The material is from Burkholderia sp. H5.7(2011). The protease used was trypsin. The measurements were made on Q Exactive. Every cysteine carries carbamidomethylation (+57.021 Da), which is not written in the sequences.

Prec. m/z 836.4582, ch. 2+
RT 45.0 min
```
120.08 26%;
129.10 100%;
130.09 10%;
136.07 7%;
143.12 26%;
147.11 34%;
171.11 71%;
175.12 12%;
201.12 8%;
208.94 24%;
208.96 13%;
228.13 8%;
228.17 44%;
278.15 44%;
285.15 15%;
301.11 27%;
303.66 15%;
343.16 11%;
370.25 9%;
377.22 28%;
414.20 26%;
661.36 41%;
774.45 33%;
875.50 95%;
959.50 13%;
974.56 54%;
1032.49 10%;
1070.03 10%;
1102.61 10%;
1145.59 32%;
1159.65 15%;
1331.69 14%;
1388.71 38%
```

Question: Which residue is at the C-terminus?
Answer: It is lysine (K).

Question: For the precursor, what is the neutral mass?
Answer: Result 1670.902 Da; calc: (m/z − 1.00728) × 2.

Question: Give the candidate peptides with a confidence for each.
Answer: VALGGDGQVTLGNIVMK [firm]

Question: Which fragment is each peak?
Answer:
129.10  y1-H2O+
130.09  y1-NH3+
143.12  a2+
147.11  y1+
171.11  b2+
201.12  int VT
228.13  int QV
278.15  y2+
285.15  int GQV
301.11  int DGQ
343.16  int LGGD
377.22  y3+
661.36  y6+
774.45  y7+
875.50  y8+
974.56  y9+
1102.61  y10+
1159.65  y11+
1331.69  y13+
1388.71  y14+

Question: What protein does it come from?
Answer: ATP-dependent protease subunit HslV (hslV, A0A0J6A4K7, Burkholderia cepacia), residues 18 to 34 (not unique: other genes encoding it, 1).

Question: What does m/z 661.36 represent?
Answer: m/z 661.36 = y6+; the last 6 residues (GNIVMK), charge 1+.

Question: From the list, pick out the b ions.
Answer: b2.